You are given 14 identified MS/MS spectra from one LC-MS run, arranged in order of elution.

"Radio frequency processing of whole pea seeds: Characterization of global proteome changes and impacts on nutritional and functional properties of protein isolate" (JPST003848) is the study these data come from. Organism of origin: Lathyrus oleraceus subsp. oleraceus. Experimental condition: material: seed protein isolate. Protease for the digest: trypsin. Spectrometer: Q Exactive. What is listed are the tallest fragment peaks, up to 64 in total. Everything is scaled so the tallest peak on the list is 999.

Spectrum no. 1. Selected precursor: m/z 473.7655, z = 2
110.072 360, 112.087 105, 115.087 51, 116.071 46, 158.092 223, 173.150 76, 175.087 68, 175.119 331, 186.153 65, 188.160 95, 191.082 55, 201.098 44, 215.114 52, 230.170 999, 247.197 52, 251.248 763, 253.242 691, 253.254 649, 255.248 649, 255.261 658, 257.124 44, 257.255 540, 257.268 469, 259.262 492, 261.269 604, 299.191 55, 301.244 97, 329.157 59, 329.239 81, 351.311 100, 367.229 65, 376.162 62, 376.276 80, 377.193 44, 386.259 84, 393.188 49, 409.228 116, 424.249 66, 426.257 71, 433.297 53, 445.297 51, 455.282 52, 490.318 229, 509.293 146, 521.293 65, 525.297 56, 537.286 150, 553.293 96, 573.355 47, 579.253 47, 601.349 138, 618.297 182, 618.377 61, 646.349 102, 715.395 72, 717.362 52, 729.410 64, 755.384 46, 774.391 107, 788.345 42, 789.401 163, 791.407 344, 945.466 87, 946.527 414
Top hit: [TMT6plex]-VGSQNGR (good)
Theoretical neutral mass: 945.5195 Da
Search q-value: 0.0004
Fragment ions: 112.087 (R-NH3 immonium) | 158.092 (y1-NH3) | 175.119 (y1) | 215.114 (y2-NH3) | 230.170 (tag ion) | 301.244 (a1) | 329.157 (y3-NH3) | 329.239 (b1) | 386.259 (b2) | 445.297 (a3) | 455.282 (b3-H2O) | 573.355 (a4) | 601.349 (b4) | 618.297 (y6) | 715.395 (b5) | 755.384 (b6-NH3) | 946.527 (precursor)

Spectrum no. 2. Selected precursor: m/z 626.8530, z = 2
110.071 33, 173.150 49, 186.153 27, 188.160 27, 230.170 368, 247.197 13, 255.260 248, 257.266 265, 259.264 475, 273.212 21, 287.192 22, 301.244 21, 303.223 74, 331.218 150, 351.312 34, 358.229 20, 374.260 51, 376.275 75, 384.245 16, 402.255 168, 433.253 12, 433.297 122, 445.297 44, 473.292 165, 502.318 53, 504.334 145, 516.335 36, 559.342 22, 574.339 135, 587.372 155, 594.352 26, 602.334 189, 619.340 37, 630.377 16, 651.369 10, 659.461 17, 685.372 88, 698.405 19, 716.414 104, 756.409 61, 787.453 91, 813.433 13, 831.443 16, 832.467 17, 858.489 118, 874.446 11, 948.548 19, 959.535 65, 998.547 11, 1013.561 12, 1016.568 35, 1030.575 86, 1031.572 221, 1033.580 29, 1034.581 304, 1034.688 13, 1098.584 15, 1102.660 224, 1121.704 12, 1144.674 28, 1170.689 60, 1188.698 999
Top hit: [TMT6plex]-TAAEM[Oxidation]AGK[TMT6plex] (firm)
Theoretical neutral mass: 1251.6899 Da
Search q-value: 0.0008
Fragment ions: 230.170 (tag ion) | 303.223 (a1) | 331.218 (b1) | 374.260 (a2) | 376.275 (y1) | 384.245 (b2-H2O) | 402.255 (b2) | 433.297 (y2) | 445.297 (a3) | 473.292 (b3) | 504.334 (y3) | 574.339 (a4) | 587.372 (y4-CH4SO) | 602.334 (b4) | 651.369 (y4) | 685.372 (b5-CH4SO) | 716.414 (y5-CH4SO) | 756.409 (b6-CH4SO) | 787.453 (y6-CH4SO) | 813.433 (b7-CH4SO) | 858.489 (y7-CH4SO)

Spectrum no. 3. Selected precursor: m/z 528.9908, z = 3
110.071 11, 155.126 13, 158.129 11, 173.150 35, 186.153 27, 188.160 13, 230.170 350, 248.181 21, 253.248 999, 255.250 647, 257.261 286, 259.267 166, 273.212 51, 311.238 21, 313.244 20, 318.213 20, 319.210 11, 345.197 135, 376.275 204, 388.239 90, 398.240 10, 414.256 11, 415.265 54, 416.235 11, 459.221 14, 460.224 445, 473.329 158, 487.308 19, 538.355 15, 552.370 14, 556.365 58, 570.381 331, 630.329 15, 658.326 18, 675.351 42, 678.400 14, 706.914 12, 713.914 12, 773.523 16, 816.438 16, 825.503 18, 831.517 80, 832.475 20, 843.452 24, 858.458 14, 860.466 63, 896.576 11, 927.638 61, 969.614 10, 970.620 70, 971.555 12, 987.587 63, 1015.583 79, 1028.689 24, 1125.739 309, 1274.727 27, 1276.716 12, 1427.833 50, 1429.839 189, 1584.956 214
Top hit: [TMT6plex]-DDPTK[TMT6plex]PPK[TMT6plex] (firm)
Theoretical neutral mass: 1583.9491 Da
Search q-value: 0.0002
Fragment ions: 230.170 (tag ion) | 345.197 (b1) | 376.275 (y1) | 460.224 (b2) | 473.329 (y2) | 538.355 (PTK[TMT6plex]-H2O internal) | 552.370 (y3-H2O) | 556.365 (PTK[TMT6plex] internal) | 570.381 (y3) | 630.329 (a4) | 658.326 (b4) | 927.638 (y4) | 987.587 (a5) | 1015.583 (b5) | 1028.689 (y5) | 1125.739 (y6) | 1584.956 (precursor)

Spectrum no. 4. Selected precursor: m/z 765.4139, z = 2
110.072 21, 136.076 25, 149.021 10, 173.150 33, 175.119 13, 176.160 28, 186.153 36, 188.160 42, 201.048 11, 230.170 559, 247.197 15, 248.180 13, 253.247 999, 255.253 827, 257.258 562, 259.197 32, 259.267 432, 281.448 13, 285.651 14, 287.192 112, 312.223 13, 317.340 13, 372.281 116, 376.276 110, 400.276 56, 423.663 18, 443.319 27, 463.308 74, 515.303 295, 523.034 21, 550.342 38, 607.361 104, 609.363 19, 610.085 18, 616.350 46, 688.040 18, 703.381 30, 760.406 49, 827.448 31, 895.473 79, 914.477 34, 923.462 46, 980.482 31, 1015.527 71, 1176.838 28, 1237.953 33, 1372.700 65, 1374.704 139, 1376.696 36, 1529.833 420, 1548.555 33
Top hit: [TMT6plex]-GIDTSGYGSSK[TMT6plex] (firm)
Theoretical neutral mass: 1528.8139 Da
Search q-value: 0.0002
Fragment ions: 136.076 (Y immonium) | 230.170 (tag ion) | 259.197 (a1) | 287.192 (b1) | 372.281 (a2) | 376.276 (y1) | 400.276 (b2) | 463.308 (y2) | 515.303 (b3) | 550.342 (y3) | 607.361 (y4) | 616.350 (b4) | 703.381 (b5) | 760.406 (b6) | 827.448 (y6) | 895.473 (a7) | 914.477 (y7) | 923.462 (b7) | 980.482 (b8) | 1015.527 (y8)

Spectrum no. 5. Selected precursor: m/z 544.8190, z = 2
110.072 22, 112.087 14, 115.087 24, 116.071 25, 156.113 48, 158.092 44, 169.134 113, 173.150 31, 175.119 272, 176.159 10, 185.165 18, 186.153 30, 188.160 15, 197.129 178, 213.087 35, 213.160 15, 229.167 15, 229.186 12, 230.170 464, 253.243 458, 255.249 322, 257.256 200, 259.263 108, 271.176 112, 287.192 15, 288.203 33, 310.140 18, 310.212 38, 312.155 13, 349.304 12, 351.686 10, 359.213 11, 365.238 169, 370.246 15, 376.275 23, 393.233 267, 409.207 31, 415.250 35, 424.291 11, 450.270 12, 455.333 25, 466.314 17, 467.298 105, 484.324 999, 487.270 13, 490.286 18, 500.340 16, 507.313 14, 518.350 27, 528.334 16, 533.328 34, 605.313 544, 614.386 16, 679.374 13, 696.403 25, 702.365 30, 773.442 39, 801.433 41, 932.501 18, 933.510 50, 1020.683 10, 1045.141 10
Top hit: [TMT6plex]-YPDPVIR (firm)
Theoretical neutral mass: 1087.6229 Da
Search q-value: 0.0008
Fragment ions: 112.087 (R-NH3 immonium) | 158.092 (y1-NH3) | 169.134 (PV-CO internal) | 175.119 (y1) | 185.165 (VI-CO internal) | 197.129 (PV internal) | 213.087 (PD internal) | 213.160 (VI internal) | 230.170 (tag ion) | 271.176 (y2-NH3) | 288.203 (y2) | 310.140 (PDP internal) | 310.212 (PVI internal) | 312.155 (DPV internal) | 365.238 (a1) | 370.246 (y3-NH3) | 393.233 (b1) | 409.207 (PDPV internal) | 466.314 (y4-H2O) | 467.298 (y4-NH3) | 484.324 (y4) | 490.286 (b2) | 605.313 (b3) | 679.374 (y6-NH3) | 696.403 (y6) | 702.365 (b4) | 773.442 (a5) | 801.433 (b5)

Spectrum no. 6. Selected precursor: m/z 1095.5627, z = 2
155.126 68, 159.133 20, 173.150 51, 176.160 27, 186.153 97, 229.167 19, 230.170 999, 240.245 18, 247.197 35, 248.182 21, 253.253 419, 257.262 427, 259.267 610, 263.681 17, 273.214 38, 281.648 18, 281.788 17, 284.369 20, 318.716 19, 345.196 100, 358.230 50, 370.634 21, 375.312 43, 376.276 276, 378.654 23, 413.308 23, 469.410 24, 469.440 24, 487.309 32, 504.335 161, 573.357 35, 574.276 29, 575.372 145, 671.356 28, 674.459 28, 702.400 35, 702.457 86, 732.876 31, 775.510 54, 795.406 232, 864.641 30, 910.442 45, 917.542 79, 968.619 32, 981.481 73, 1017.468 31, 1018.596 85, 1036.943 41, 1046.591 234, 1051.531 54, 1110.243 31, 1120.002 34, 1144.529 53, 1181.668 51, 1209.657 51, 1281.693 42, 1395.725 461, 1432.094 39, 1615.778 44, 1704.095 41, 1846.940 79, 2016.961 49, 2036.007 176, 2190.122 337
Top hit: [+229.1629]-DK[+229.1629]TNEYADC[+45.9877]AAQK[+229.1629] (good)
Fragment ions: 230.170 (tag ion) | 345.196 (b1) | 376.276 (y1) | 487.309 (y2-NH3) | 504.335 (y2) | 573.357 (K[+229.1629]TN internal) | 575.372 (y3) | 674.459 (a2) | 702.400 (K[+229.1629]TNE internal) | 702.457 (b2) | 775.510 (a3) | 795.406 (y5) | 910.442 (y6) | 917.542 (b4) | 981.481 (y7) | 1018.596 (a5) | 1046.591 (b5) | 1144.529 (y8) | 1209.657 (b6) | 1395.725 (b8) | 1615.778 (b10) | 2190.122 (precursor)

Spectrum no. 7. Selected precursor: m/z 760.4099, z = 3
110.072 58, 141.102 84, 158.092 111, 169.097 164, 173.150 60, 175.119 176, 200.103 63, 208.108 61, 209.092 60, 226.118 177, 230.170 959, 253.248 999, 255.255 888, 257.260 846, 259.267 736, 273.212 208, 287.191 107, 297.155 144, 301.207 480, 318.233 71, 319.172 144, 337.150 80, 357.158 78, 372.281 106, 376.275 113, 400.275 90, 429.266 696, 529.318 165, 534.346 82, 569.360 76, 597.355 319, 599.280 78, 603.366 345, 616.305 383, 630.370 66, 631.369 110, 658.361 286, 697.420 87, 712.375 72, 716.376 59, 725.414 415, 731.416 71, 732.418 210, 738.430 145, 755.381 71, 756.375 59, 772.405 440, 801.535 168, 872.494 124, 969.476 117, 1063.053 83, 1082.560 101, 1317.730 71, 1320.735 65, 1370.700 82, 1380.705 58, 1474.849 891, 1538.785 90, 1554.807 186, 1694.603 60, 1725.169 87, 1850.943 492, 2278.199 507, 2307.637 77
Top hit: [TMT6plex]-AQPAQPAGMVLVDRPAEGSR (good)
Theoretical neutral mass: 2278.2055 Da
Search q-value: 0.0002
Fragment ions: 158.092 (y1-NH3) | 175.119 (y1) | 226.118 (PAG internal) | 230.170 (tag ion) | 273.212 (a1) | 297.155 (QPA internal) | 301.207 (b1) | 319.172 (y3) | 357.158 (PAGM internal) | 429.266 (b2) | 569.360 (a4) | 597.355 (b4) | 599.280 (y6-NH3) | 616.305 (y6) | 697.420 (a5) | 725.414 (b5) | 755.381 (y7-NH3) | 772.405 (y7) | 969.476 (y9-NH3) | 1082.560 (y10-NH3) | 1554.807 (y15) | 1850.943 (y18)

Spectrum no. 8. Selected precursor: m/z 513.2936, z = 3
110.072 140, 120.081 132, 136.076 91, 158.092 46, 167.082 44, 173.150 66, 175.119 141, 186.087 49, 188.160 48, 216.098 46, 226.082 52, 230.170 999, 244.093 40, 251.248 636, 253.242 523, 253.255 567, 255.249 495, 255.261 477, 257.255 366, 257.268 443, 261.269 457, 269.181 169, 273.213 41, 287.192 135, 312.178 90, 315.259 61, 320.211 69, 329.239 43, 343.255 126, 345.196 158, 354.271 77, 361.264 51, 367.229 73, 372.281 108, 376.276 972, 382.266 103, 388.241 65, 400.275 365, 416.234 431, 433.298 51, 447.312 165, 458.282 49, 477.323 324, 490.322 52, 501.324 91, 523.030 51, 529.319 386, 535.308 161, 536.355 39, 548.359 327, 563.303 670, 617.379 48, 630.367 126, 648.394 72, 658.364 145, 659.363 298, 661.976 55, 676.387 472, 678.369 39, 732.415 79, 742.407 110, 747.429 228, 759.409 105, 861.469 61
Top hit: [TMT6plex]-DAFLANEATK[TMT6plex] (firm)
Theoretical neutral mass: 1536.8554 Da
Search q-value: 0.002
Fragment ions: 120.081 (F immonium) | 230.170 (tag ion) | 345.196 (b1) | 376.276 (y1) | 388.241 (a2) | 416.234 (b2) | 477.323 (y2) | 535.308 (a3) | 548.359 (y3) | 563.303 (b3) | 648.394 (a4) | 676.387 (b4) | 747.429 (b5) | 861.469 (b6)

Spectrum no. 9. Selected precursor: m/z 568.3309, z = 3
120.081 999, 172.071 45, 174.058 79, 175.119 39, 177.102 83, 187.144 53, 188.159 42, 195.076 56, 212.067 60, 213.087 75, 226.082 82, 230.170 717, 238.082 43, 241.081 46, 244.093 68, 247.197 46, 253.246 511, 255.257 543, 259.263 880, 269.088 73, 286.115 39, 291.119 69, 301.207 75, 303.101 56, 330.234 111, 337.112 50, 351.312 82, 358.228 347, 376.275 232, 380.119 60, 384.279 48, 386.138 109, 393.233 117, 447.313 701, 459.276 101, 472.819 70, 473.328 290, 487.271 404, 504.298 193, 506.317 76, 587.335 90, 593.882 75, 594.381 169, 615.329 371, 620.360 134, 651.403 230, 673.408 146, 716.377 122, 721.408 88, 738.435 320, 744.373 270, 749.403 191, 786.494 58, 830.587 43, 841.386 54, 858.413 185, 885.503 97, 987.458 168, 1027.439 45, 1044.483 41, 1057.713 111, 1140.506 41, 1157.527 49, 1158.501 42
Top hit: [Acetyl]-METIELNK[TMT6plex]PK[TMT6plex] (good)
Theoretical neutral mass: 1701.9741 Da
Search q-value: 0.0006
Fragment ions: 174.058 (b1) | 230.170 (tag ion) | 303.101 (b2) | 376.275 (y1) | 386.138 (b3-H2O) | 472.819 (y4^2) | 473.328 (y2) | 593.882 (y6^2) | 830.587 (y3) | 1057.713 (y5)

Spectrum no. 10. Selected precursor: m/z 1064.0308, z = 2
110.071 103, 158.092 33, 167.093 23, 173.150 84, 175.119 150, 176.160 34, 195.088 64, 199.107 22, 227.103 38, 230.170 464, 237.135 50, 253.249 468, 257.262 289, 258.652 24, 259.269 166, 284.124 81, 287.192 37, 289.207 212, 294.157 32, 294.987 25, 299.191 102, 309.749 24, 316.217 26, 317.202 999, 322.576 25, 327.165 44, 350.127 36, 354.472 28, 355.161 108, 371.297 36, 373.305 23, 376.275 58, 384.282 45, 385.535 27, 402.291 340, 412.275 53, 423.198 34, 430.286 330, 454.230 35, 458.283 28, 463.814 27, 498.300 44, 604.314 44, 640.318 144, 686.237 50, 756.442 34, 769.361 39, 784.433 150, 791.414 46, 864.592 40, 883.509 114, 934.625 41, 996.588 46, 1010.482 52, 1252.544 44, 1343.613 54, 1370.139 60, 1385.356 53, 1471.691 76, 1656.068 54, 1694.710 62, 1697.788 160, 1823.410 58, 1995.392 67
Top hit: [+229.1629]-SIPEGAVIC[+45.9877]NVEGHVGDR (good)
Fragment ions: 110.071 (H immonium) | 158.092 (y1-NH3) | 167.093 (GH-CO internal) | 175.119 (y1) | 195.088 (GH internal) | 199.107 (PE-CO internal) | 227.103 (PE internal) | 230.170 (tag ion) | 237.135 (HV internal) | 284.124 (PEG internal) | 289.207 (a1) | 294.157 (GHV internal) | 317.202 (b1) | 355.161 (PEGA internal) | 402.291 (a2) | 412.275 (b2-H2O) | 423.198 (VEGH internal) | 430.286 (b2) | 454.230 (PEGAV internal) | 640.318 (y6) | 756.442 (a6) | 769.361 (y7) | 784.433 (b6) | 883.509 (b7) | 996.588 (b8) | 1343.613 (y12) | 1471.691 (y14) | 1697.788 (y16)

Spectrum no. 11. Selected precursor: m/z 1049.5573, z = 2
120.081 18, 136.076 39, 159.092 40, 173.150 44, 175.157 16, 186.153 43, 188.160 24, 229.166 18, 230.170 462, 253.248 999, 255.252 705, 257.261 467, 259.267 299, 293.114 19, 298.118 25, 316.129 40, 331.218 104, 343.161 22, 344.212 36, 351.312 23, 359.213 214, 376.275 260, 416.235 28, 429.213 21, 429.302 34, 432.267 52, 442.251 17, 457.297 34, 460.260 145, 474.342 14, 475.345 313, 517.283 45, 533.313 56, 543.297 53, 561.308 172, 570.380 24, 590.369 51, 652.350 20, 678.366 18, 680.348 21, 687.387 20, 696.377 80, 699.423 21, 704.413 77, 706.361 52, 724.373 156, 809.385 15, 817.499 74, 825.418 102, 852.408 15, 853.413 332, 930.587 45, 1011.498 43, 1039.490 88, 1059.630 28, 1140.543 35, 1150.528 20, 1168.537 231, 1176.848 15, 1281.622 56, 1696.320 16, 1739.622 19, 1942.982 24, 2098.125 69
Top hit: [TMT6plex]-ETTYEWELLNDVK[TMT6plex] (firm)
Theoretical neutral mass: 2097.1036 Da
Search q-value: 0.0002
Fragment ions: 136.076 (Y immonium) | 159.092 (W immonium) | 230.170 (tag ion) | 293.114 (YE internal) | 298.118 (EW-H2O internal) | 316.129 (EW internal) | 331.218 (a1) | 343.161 (LND internal) | 359.213 (b1) | 376.275 (y1) | 429.213 (WEL internal) | 432.267 (a2) | 442.251 (b2-H2O) | 460.260 (b2) | 475.345 (y2) | 533.313 (a3) | 543.297 (b3-H2O) | 561.308 (b3) | 590.369 (y3) | 687.387 (y4-NH3) | 696.377 (a4) | 704.413 (y4) | 706.361 (b4-H2O) | 724.373 (b4) | 817.499 (y5) | 825.418 (a5) | 853.413 (b5) | 930.587 (y6) | 1011.498 (a6) | 1039.490 (b6) | 1059.630 (y7) | 1140.543 (a7) | 1150.528 (b7-H2O) | 1168.537 (b7) | 1281.622 (b8) | 2098.125 (precursor)

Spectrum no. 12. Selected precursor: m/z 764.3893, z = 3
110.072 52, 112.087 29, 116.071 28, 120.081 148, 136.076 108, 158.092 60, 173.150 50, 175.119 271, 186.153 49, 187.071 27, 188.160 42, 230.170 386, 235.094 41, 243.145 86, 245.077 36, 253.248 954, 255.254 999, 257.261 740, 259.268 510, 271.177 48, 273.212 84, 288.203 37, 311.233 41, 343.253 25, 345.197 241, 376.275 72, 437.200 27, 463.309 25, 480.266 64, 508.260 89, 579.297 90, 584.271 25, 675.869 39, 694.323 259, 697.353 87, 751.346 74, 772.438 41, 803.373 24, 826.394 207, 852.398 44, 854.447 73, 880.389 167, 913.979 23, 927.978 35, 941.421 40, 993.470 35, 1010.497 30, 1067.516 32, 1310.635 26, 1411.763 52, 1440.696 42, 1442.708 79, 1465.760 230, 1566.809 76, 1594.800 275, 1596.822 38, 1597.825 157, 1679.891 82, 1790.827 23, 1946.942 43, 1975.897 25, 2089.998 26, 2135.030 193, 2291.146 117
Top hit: [+229.1629]-DYADGELK[+229.1629]DELFC[+45.9877]IR (good)
Fragment ions: 112.087 (R-NH3 immonium) | 120.081 (F immonium) | 136.076 (Y immonium) | 158.092 (y1-NH3) | 175.119 (y1) | 230.170 (tag ion) | 271.177 (y2-NH3) | 288.203 (y2) | 345.197 (b1) | 437.200 (y3) | 480.266 (a2) | 508.260 (b2) | 579.297 (b3) | 584.271 (y4) | 675.869 (b8^2) | 694.323 (b4) | 697.353 (y5) | 751.346 (b5) | 826.394 (y6) | 852.398 (a6) | 854.447 (b11^2) | 880.389 (b6) | 927.978 (b12^2) | 941.421 (y7) | 993.470 (b7) | 1411.763 (y9) | 1465.760 (b9) | 1566.809 (a10) | 1594.800 (b10) | 1597.825 (y11) | 1946.942 (y14) | 2291.146 (precursor)

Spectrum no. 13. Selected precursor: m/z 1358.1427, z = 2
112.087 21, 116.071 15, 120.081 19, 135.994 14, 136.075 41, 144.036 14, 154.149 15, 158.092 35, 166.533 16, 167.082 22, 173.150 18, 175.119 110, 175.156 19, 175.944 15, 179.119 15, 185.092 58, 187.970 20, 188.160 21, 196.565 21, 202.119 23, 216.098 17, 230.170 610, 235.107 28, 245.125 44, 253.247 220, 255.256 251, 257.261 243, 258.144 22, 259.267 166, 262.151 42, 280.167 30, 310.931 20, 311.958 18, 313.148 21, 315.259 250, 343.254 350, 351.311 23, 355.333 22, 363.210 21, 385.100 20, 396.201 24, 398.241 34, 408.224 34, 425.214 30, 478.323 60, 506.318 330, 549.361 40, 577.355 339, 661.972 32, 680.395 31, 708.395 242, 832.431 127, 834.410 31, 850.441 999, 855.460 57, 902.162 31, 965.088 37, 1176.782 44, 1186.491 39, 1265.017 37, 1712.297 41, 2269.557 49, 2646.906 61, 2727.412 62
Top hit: [TMT6plex]-IYAMFTNTDESTFDPSIGAYSR (good)
Theoretical neutral mass: 2714.2737 Da
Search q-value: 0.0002
Fragment ions: 112.087 (R-NH3 immonium) | 120.081 (F immonium) | 136.075 (Y immonium) | 158.092 (y1-NH3) | 167.082 (PS-H2O internal) | 175.119 (y1) | 185.092 (PS internal) | 216.098 (TN internal) | 230.170 (tag ion) | 235.107 (YA internal) | 245.125 (y2-NH3) | 258.144 (SIG internal) | 262.151 (y2) | 315.259 (a1) | 343.254 (b1) | 425.214 (y3) | 478.323 (a2) | 506.318 (b2) | 549.361 (a3) | 577.355 (b3) | 680.395 (a4) | 708.395 (b4) | 832.431 (y8-H2O) | 850.441 (y8) | 855.460 (b5)

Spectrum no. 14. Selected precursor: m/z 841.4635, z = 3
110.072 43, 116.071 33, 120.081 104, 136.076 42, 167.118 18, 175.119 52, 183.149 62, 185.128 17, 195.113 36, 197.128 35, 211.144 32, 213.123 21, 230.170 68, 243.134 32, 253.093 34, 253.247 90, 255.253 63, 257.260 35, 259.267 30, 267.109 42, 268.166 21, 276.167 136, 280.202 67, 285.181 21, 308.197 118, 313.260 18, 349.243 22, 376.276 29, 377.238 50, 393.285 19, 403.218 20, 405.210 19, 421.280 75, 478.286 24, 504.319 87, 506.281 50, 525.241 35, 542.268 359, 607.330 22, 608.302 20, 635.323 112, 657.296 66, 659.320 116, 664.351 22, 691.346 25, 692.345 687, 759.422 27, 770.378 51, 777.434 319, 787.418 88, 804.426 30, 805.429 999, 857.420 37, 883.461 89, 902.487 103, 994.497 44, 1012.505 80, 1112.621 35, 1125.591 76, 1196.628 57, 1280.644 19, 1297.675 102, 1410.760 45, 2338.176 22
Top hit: [TMT6plex]-FEEGLPPILTALELLDHETR (firm)
Theoretical neutral mass: 2521.3631 Da
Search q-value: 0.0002
Fragment ions: 110.072 (H immonium) | 120.081 (F immonium) | 167.118 (PP-CO internal) | 175.119 (y1) | 183.149 (LP-CO internal) | 185.128 (AL internal) | 195.113 (PP internal) | 211.144 (LP internal) | 230.170 (tag ion) | 243.134 (LE internal) | 253.093 (DH internal) | 267.109 (HE internal) | 268.166 (GLP internal) | 276.167 (y2) | 308.197 (LPP internal) | 349.243 (a1) | 377.238 (b1) | 405.210 (y3) | 421.280 (LPPI internal) | 478.286 (a2) | 506.281 (b2) | 525.241 (y4-NH3) | 542.268 (y4) | 607.330 (a3) | 635.323 (b3) | 657.296 (y5) | 664.351 (a4) | 692.345 (b4) | 770.378 (y6) | 777.434 (a5) | 787.418 (b5-H2O) | 805.429 (b5) | 883.461 (y7) | 902.487 (b6) | 994.497 (y8-H2O) | 1012.505 (y8) | 1112.621 (b8) | 1125.591 (y9) | 1196.628 (y10) | 1280.644 (y11-NH3) | 1297.675 (y11) | 1410.760 (y12)